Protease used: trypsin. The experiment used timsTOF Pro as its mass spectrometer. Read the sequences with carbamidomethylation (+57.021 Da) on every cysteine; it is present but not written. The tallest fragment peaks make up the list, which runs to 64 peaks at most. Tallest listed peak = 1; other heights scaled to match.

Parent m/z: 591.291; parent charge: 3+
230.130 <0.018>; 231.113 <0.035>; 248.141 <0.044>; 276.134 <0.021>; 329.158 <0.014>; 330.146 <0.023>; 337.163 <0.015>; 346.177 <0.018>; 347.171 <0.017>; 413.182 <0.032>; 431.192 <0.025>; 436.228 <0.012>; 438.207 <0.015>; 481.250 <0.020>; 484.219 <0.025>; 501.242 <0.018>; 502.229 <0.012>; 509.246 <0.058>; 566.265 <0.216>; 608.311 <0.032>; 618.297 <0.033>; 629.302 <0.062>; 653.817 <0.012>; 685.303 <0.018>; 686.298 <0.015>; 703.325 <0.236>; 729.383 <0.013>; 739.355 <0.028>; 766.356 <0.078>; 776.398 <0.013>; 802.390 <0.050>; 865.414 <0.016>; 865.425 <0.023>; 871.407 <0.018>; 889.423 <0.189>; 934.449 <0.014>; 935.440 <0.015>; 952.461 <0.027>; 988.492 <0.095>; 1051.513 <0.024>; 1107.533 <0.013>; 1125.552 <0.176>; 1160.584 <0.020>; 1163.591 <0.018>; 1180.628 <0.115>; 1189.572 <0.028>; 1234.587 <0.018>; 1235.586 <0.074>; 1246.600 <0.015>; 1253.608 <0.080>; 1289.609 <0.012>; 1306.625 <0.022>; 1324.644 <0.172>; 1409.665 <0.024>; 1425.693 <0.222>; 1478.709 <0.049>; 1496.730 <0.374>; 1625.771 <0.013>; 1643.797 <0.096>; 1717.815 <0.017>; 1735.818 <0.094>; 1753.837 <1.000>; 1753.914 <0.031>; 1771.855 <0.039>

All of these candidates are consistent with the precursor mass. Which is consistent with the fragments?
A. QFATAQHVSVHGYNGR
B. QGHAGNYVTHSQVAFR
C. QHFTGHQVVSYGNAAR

A fits best. Matches among the b and y ions: 14 for A, 1 for B and 2 for C.

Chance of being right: 0.99
Annotated peaks:
248.141  a2
276.134  b2
329.158  b3-18
330.146  b3-17
337.163  internal AQH
347.171  b3
431.192  b4-17
436.228  internal AQHV
438.207  internal TAQH
501.242  b5-18
502.229  b5-17
509.246  y4
566.265  y5
618.297  y11-18(2+)
629.302  b6-18
653.817  y12-18(2+)
686.298  y6-17
703.325  y6
766.356  b7-18
802.390  y7
865.425  b8-18
871.407  y8-18
889.423  y8
952.461  b9-18
988.492  y9
1107.533  y10-18
1125.552  y10
1189.572  b11-17
1246.600  b12-17
1253.608  y11
1306.625  y12-18
1324.644  y12
1409.665  b13-17
1425.693  y13
1478.709  y14-18
1496.730  y14
1643.797  y15
1771.855  p